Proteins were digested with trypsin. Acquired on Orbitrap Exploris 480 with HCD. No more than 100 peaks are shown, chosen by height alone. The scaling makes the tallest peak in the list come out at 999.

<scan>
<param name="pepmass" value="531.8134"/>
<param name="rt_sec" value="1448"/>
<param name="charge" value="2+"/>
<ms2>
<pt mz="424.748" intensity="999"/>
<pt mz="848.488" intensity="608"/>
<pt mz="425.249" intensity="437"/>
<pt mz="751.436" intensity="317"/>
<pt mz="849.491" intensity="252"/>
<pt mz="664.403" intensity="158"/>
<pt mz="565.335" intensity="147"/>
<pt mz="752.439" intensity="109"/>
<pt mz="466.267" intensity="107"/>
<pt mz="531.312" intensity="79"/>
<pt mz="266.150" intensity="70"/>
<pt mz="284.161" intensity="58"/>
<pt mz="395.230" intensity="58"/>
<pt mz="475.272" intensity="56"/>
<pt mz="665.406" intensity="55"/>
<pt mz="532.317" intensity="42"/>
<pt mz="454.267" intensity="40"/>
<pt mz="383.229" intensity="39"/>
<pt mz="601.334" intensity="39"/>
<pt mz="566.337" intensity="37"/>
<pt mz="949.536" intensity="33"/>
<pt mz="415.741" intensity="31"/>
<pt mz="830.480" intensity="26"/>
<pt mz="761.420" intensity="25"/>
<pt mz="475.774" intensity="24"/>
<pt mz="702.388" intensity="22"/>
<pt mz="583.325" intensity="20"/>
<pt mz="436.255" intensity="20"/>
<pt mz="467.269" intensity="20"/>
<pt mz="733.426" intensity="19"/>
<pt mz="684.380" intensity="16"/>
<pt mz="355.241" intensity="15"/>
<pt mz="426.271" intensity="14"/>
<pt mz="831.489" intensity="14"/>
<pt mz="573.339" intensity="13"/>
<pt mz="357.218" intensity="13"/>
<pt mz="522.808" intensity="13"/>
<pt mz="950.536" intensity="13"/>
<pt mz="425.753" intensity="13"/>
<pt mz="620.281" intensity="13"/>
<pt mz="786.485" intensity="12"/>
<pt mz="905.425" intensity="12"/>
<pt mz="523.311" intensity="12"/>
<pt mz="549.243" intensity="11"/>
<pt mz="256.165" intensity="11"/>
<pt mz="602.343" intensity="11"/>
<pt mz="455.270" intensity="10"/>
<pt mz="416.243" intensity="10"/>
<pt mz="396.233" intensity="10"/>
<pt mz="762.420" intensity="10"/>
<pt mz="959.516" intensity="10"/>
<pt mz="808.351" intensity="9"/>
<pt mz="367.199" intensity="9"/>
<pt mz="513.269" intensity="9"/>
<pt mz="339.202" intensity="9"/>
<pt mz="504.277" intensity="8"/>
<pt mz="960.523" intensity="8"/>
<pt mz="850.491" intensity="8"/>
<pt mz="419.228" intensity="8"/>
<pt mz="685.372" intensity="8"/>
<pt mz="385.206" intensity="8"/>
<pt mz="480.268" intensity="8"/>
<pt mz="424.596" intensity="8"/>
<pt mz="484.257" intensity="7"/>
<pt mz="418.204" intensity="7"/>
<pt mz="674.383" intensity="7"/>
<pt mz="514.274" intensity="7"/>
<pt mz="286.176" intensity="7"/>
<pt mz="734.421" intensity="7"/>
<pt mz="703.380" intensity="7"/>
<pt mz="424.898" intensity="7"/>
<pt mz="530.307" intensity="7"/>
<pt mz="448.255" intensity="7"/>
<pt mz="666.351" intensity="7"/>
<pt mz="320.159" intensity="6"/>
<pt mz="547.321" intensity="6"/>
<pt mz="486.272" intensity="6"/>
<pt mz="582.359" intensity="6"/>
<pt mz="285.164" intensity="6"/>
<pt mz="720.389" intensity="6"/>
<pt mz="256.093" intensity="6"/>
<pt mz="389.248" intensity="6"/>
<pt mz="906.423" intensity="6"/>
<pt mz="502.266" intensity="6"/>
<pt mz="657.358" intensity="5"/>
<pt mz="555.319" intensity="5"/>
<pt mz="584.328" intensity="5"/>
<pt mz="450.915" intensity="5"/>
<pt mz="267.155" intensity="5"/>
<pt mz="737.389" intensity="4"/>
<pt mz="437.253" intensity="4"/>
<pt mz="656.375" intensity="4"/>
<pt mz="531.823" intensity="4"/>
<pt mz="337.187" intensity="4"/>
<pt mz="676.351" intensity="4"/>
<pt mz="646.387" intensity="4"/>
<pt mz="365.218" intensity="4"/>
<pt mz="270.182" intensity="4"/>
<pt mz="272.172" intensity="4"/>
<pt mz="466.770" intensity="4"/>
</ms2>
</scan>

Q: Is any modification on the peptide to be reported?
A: No, nothing to report.

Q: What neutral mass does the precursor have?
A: The m/z less the proton mass (1.00728), all multiplied by 2, is 1061.612 Da.

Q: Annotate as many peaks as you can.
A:
395.230	y3
466.267	y4
565.335	y5
664.403	y6
751.436	y7
848.488	y8
424.748	y8^2
949.536	y9
475.272	y9^2
448.255	y4-H2O
547.321	y5-H2O
646.387	y6-H2O
733.426	y7-H2O
830.480	y8-H2O
415.741	y8-H2O^2
522.808	precursor-H2O^2
266.150	internal PSV-H2O
270.182	internal VVA
284.161	internal PSV
286.176	internal SVV
320.159	internal AFT
383.229	internal PSVV
385.206	internal TPSV
419.228	internal VAFT
454.267	internal PSVVA
601.334	internal PSVVAF
267.155	internal PSV-H2O M+1
285.164	internal PSV M+1
396.233	y3 M+1
416.243	y8-H2O^2 M+1
425.249	y8^2 M+1
425.753	y8^2 M+2
455.270	internal PSVVA M+1
467.269	y4 M+1
475.774	y9^2 M+1
523.311	precursor-H2O^2 M+1
566.337	y5 M+1
602.343	internal PSVVAF M+1
665.406	y6 M+1
752.439	y7 M+1
831.489	y8-H2O M+1
849.491	y8 M+1
850.491	y8 M+2
950.536	y9 M+1

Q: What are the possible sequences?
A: ITPSVVAFTK 0.99

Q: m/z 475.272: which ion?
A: At m/z 475.272: y9^2, corresponding to the last 9 residues (TPSVVAFTK), charge 2+.

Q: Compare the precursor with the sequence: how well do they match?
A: Calc. m/z 531.8133, error +0.1 ppm.

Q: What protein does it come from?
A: Chaperone protein DnaK (dnaK, A0AAE6KSK2), residues 35 to 44.